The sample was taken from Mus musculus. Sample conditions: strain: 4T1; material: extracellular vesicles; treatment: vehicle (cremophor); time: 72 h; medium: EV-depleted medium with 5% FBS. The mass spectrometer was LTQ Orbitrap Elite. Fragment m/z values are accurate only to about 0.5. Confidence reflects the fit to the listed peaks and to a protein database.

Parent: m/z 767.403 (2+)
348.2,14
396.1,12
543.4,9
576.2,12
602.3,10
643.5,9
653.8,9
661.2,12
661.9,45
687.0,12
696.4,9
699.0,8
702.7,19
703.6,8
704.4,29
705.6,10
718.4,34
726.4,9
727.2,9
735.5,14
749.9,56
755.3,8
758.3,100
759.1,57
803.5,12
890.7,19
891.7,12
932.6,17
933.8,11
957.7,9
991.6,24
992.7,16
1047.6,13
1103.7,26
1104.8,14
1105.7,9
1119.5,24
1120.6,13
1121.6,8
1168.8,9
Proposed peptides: none found
Precursor neutral mass: 1532.791 Da